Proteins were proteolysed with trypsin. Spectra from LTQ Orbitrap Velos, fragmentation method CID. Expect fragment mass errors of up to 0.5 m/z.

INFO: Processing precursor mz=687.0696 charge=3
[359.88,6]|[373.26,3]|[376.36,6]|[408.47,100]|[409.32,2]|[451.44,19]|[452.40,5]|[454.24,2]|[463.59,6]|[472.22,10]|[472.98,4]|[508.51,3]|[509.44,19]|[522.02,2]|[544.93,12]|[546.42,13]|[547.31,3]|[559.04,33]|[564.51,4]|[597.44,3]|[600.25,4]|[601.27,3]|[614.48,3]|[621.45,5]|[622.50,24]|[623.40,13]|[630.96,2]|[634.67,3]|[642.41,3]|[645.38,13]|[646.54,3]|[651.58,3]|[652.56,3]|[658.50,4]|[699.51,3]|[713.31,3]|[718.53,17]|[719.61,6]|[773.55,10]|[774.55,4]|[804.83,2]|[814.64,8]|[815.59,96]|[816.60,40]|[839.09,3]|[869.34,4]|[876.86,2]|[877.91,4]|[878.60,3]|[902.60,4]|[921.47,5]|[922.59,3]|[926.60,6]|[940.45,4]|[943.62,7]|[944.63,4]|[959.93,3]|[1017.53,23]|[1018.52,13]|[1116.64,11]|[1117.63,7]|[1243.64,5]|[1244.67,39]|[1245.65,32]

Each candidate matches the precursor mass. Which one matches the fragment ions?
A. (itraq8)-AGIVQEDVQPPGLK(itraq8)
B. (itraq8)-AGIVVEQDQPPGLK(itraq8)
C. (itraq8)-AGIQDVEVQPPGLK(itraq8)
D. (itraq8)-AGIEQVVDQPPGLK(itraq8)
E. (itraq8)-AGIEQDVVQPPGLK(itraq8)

(itraq8)-AGIVQEDVQPPGLK(itraq8), candidate A. Matching b and y ions: 18 for A, 15 for B, 15 for C, 14 for D and 15 for E.

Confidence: confident
Annotated peaks: 408.47 is y5++ | 815.59 is y5+ | 816.60 is y5+ 13C | 1244.67 is b9+ | 559.04 is b8++ | 1245.65 is b9+ 13C | 1017.53 is b7+ | 451.44 is y1+ | 509.44 is b7++ | 718.53 is y4+ | 1018.52 is b7+ 13C | 645.38 is b4+ | 546.42 is b3+ | 1116.64 is b8+ | 773.55 is b5+ | 472.22 is y6++ | 943.62 is y6+ | 1117.63 is b8+ 13C | 926.60 is y6-NH3+ | 719.61 is y4+ 13C | 376.36 is b1+ | 621.45 is y3+ | 452.40 is y1+ 13C | 944.63 is y6+ 13C | 774.55 is b5+ 13C | 564.51 is y2+ | 902.60 is b6+ | 646.54 is b4+ 13C | 547.31 is b3+ 13C | 522.02 is y7++